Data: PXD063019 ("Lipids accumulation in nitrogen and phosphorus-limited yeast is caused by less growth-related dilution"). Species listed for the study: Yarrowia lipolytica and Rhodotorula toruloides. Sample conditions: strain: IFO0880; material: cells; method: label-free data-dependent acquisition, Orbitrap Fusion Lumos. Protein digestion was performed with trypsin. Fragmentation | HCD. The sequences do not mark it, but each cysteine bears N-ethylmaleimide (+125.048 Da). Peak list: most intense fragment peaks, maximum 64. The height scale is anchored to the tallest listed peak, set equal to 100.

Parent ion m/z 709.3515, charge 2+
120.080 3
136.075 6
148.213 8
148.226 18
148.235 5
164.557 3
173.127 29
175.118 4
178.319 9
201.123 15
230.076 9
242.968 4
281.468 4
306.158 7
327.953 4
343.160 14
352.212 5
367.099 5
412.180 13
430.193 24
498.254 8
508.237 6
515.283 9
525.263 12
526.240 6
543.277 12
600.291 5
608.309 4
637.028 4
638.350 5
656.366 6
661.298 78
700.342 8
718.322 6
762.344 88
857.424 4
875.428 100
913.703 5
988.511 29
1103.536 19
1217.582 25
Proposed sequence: SLNDLLTPEEMR
Certainty: 0.99
Modified residues: none; Molecular formula: C59H100N16O22S; Calculated monoisotopic mass: 1416.6919 Da; Error: -2.4 ppm; Share of listed intensity explained: 82%; Bond coverage: 8 of 11; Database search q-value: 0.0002; Cleavage: one end was not made by the enzyme; Order not fixed by the main ion series: S1-L2, P8-E10
What each peak is: 875.428 is y7, 762.344 is y6, 661.298 is y5, 173.127 is a2, 988.511 is y8, 1217.582 is y10, 430.193 is b4, 1103.536 is y9, 201.123 is b2, 343.160 is internal LND, 412.180 is b4-H2O, 525.263 is b5-H2O, 543.277 is b5, 230.076 is internal ND, 515.283 is a5, 700.342 is prec-H2O^2, 306.158 is y2, 656.366 is b6, 600.291 is y10-H2O^2, 638.350 is b6-H2O, 857.424 is y7-H2O, 175.118 is y1